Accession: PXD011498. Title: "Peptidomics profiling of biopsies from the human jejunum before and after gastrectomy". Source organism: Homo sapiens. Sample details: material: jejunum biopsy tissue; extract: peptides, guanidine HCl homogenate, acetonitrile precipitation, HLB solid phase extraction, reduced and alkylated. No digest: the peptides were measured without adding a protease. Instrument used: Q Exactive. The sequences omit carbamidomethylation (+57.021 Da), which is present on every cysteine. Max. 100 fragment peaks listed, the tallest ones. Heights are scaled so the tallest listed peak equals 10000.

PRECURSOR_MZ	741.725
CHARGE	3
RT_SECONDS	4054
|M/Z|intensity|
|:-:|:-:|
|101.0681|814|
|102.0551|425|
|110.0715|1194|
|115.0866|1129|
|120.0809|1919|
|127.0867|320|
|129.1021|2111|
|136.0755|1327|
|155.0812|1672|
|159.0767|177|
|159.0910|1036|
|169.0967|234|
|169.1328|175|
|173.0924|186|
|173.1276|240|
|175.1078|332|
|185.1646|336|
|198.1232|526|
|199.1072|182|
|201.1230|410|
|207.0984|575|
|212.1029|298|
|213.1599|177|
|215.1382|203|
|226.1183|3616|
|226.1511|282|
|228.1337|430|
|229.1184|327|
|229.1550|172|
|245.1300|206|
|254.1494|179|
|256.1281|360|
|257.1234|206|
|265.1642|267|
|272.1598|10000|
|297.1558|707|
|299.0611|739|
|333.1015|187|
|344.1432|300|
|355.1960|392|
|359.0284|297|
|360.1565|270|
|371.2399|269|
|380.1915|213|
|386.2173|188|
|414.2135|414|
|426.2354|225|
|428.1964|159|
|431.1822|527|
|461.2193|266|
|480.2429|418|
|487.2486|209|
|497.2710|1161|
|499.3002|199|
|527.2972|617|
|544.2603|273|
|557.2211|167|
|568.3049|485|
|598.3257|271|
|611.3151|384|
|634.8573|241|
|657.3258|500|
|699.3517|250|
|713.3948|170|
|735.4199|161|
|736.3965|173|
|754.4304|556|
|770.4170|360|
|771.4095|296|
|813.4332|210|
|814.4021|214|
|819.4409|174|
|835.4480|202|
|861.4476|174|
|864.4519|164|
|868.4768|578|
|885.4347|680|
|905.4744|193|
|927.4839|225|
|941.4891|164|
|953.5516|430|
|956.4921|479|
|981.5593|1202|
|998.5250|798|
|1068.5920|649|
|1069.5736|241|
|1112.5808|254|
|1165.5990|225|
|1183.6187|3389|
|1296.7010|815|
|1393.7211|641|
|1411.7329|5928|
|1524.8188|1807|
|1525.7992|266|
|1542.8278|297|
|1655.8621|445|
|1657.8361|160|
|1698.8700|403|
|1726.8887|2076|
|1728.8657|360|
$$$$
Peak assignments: 127.09 (int. PG-CO); 155.08 (int. PG); 159.09 (immonium W); 169.10 (int. AP); 173.13 (int. LS-CO); 175.11 (y2); 198.12 (int. PQ-CO); 201.12 (int. LS); 226.12 (int. PQ); 228.13 (b3); 229.12 (int. DI); 245.13 (int. LM); 254.15 (y3-H2O); 272.16 (y3); 297.16 (int. APQ); 344.14 (int. DID); 360.16 (int. DLM); 380.19 (int. PQPG); 386.22 (a4); 414.21 (b4); 426.24 (b8-NH3++); 428.20 (int. MAPQ); 480.24 (y5-NH3); 497.27 (y5); 499.30 (a5); 527.30 (b5); 568.30 (y6); 598.33 (b6); 699.35 (y7); 754.43 (b7); 868.48 (b8); 905.47 (y17++); 981.56 (b9); 998.53 (y18++); 1068.59 (b10); 1165.60 (b11-H2O); 1183.62 (b11); 1296.70 (b12); 1393.72 (b13-H2O); 1411.73 (b13); 1524.82 (b14); 1655.86 (b15); 1726.89 (b16)
Call: AGVWLARNLSDIDLMAPQPGV [very strong, 99%]
Chemical formula: C99H159N27O29S
Calculated monoisotopic mass: 2222.1518 Da
Explained intensity: 66%
Backbone bonds with an ion: 16 of 20
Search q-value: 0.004
Measured neutral mass: 2222.153 Da
Order not fixed by the main ion series: A1-V3, P17-Q18, G20-V21